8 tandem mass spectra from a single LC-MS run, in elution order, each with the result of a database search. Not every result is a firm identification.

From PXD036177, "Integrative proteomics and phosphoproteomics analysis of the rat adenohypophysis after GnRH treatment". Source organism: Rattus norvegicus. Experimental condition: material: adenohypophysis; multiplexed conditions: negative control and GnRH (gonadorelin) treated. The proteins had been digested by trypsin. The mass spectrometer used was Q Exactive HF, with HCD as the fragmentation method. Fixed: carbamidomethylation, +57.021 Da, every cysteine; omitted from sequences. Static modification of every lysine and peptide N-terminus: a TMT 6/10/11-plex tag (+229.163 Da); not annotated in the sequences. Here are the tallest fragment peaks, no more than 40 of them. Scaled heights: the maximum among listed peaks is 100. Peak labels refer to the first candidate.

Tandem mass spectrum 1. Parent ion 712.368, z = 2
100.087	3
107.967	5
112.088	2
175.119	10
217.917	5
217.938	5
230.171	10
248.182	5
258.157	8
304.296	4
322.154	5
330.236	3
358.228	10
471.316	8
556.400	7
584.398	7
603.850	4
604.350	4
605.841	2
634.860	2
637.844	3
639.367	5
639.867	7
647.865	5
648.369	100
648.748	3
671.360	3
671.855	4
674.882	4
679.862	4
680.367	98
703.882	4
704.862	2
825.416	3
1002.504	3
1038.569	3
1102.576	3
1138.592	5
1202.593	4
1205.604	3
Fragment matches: 175.119 y1 +R, 322.154 y2 +M(ox), 358.228 b1 +Q, 471.316 b2 +L, 584.398 b3 +I, 1102.576 b7, 258.157 y2-CH4SO, 1002.504 y8-CH4SO, 330.236 a1, 556.400 a3, 680.367 p-CH4SO(2+), 112.088 R-NH3 immonium, 230.171 cleaved tag
First choice: QLIM(ox)QNEM(ox)R, probable
PTMs: oxidation on M4 and oxidation on M8; Formula: C55[13C]4H103N16[15N]O19S2; Backbone bonds with an ion: 5 of 8; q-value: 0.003; Species: Rattus norvegicus; Residues whose order the peaks leave open: M4-E7

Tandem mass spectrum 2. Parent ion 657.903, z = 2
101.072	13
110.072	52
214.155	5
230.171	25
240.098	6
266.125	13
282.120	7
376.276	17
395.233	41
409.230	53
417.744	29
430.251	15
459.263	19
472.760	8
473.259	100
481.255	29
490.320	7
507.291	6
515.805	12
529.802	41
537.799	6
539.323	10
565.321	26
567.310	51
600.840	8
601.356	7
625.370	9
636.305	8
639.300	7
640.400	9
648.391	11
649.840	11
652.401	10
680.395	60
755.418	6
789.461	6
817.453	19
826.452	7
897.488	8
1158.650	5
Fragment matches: 376.276 y1 +K, 110.072 H immonium, 230.171 cleaved tag
First choice: CSHLLVK, uncertain

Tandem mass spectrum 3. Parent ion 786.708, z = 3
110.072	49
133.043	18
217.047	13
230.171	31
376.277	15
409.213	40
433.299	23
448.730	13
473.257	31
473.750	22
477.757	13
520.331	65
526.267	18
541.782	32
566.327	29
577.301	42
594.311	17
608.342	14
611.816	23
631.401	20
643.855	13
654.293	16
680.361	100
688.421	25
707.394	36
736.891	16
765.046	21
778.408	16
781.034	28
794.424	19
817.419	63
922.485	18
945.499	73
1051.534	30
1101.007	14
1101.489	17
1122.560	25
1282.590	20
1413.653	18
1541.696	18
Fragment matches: 376.277 y1 +K, 433.299 y2 +G, 520.331 y3 +S, 680.361 y4 +C, 817.419 y5 +H, 409.213 y5(2+), 654.293 y9(2+), 594.311 b3 +NSY, 707.394 b4 +L, 794.424 b5 +S, 922.485 b6 +Q, 1051.534 b7 +E, 1122.560 b8 +A, 1282.590 b9 +C, 1413.653 b10 +M, 1541.696 b11 +Q, 781.034 p-NH3(3+), 110.072 H immonium, 133.043 C(cam) immonium, 230.171 cleaved tag
First choice: NSYLSQEACMQHCSGK, secure
PTMs: only the fixed ones; Formula: C91[13C]8H158N26[15N]2O32S3; Backbone bonds with an ion: 13 of 15; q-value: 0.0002; Species: Rattus norvegicus; Residues whose order the peaks leave open: N1-Y3

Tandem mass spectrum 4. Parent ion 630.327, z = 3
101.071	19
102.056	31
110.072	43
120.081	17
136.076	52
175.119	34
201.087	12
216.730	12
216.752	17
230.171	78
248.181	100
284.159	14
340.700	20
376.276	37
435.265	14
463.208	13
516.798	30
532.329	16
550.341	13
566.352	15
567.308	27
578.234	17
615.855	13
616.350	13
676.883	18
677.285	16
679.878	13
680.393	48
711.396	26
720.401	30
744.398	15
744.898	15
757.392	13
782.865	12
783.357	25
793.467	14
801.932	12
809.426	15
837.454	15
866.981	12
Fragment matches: 175.119 y1 +R, 463.208 y3 +QC, 578.234 y4 +D, 567.308 b3 +HAE, 284.159 b3(2+), 680.393 b4 +L, 340.700 b4(2+), 101.071 Q immonium, 102.056 E immonium, 110.072 H immonium, 120.081 F immonium, 230.171 cleaved tag
First choice: HAELIANSFVDQCR, probable
PTMs: only the fixed ones; Formula: C78[13C]4H130N23[15N]O25S; Backbone bonds with an ion: 5 of 13; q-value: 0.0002; Species: Rattus norvegicus; Residues whose order the peaks leave open: H1-E3, I5-V10, Q12-C13

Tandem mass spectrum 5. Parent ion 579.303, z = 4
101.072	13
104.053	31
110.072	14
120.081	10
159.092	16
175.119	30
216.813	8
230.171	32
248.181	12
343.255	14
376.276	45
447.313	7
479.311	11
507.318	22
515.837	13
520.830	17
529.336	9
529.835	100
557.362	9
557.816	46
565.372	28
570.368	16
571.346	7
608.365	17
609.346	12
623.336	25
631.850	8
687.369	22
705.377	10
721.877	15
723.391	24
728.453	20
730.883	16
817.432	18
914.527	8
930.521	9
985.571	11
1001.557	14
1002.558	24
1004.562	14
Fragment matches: 376.276 y1 +K, 507.318 y2 +M, 608.365 y3 +T, 723.391 y4 +D, 557.816 b9(2+), 623.336 b10(2+) +M, 687.369 b11(2+) +Q, 730.883 b12(2+) +S, 705.377 y4-H2O, 721.877 b12-H2O(2+), 101.072 Q immonium, 104.053 M immonium, 230.171 cleaved tag
First choice: GRPMVISSGMQSMDTMK, secure
PTMs: only the fixed ones; Formula: C90[13C]8H170N24[15N]2O29S4; Backbone bonds with an ion: 8 of 16; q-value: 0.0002; Residues whose order the peaks leave open: G1-G9

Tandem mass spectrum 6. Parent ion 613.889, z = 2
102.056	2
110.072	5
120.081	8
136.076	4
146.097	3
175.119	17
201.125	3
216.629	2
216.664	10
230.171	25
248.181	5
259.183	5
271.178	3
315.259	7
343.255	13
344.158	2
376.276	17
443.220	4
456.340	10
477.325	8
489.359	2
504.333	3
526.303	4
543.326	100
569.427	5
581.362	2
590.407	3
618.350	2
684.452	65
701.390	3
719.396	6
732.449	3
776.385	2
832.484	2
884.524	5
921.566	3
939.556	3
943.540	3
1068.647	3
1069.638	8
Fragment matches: 175.119 y1 +R, 543.326 y5, 884.524 y8 +LID, 343.255 b1 +L, 456.340 b2 +L, 569.427 b3 +I, 684.452 b4 +D, 271.178 y2-NH3, 526.303 y5-NH3, 921.566 b7-H2O, 315.259 a1, 201.125 internal SI, 230.171 cleaved tag
First choice: LLIDPASIR, secure
PTMs: only the fixed ones; Formula: C53[13C]4H100N13[15N]O15; Backbone bonds with an ion: 5 of 8; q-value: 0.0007; Species: Rattus norvegicus; Residues whose order the peaks leave open: P5-I8

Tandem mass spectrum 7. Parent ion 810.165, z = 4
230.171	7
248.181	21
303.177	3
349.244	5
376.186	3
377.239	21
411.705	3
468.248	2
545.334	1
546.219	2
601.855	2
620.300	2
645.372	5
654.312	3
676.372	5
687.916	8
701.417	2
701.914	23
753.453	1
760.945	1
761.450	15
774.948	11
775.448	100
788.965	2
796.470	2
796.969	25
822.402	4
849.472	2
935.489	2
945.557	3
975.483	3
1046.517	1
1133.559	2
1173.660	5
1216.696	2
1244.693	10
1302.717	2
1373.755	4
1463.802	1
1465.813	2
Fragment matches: 303.177 y2 +QR, 620.300 y5 +TTD, 975.483 y9, 1046.517 y10 +A, 1133.559 y11 +S, 654.312 b3 +YM(ox)N, 822.402 b5 +PA, 935.489 b6 +I, 230.171 cleaved tag
First choice: YM(ox)NPAIVAPDAFDIIDLSAGGQLTTDQR, probable
PTMs: oxidation on M2; Formula: C139[13C]4H226N35[15N]O47S; Backbone bonds with an ion: 8 of 27; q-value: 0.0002; Species: Rattus norvegicus; Residues whose order the peaks leave open: Y1-N3, P4-A5, V7-L17, G20-L23, T24-D26, Q27-R28

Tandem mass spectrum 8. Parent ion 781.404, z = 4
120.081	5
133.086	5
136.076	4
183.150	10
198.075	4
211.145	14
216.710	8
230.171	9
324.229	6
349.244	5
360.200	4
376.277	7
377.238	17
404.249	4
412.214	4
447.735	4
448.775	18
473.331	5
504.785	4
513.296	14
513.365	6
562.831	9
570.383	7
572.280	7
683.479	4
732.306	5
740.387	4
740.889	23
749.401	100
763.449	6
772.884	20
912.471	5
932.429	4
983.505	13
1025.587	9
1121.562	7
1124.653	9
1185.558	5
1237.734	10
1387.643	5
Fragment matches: 360.200 y3 +GQR, 572.280 y5 +PD, 732.306 y6 +C, 932.429 y8 +SL, 1387.643 y12, 740.387 b4, 912.471 b6 +TA, 983.505 b7 +A, 120.081 F immonium, 136.076 Y immonium, 230.171 cleaved tag
First choice: EAFYTAAPLTSAGILPVMQSLCPDGQR, probable
PTMs: only the fixed ones; Formula: C135[13C]4H221N34[15N]O42S2; Backbone bonds with an ion: 8 of 26; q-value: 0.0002; Species: Rattus norvegicus; Residues whose order the peaks leave open: E1-Y4, T5-A6, P8-L15, P16-Q19, S20-L21, P23-D24, G25-R27